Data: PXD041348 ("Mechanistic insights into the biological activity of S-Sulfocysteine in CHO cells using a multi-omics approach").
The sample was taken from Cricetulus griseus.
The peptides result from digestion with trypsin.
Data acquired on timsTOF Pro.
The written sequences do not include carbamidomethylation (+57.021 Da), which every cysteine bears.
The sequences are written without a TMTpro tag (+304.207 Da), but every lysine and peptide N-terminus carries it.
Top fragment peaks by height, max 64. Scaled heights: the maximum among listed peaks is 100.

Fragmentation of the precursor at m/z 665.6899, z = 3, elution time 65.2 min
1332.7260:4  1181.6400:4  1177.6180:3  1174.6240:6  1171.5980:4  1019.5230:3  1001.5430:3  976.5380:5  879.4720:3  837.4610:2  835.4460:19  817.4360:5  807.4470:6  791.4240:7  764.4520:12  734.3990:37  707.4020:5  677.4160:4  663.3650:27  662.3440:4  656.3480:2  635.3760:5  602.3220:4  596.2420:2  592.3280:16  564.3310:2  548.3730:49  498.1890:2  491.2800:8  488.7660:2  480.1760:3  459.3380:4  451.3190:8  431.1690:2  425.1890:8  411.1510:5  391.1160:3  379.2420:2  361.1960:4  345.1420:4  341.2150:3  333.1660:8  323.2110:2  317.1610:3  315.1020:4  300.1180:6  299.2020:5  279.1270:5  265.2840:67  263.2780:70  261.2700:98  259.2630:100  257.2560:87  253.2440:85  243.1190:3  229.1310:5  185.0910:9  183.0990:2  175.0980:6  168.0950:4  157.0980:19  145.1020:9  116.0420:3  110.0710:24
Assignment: GETAATPSPDSEPK
How sure: near certain, 99%
Lower-ranked matches: n/a
PTMs: only the fixed ones
Elemental formula: C73[13C]14H141N17[15N]4O31
Monoisotopic mass: 1994.0453 Da
Explained intensity: 22%
Neutral mass: 1994.048 Da
Explained peaks: int SPD (300.12); y1 (451.32); y6²⁺ (488.77); b2 (491.28); y2 (548.37); a3 (564.33); b3 (592.33); b4 (663.37); y3 (677.42); b5 (734.40); y4 (764.45); b6-H2O (817.44); b6 (835.45); y5 (879.47); y6 (976.54); b8 (1019.52)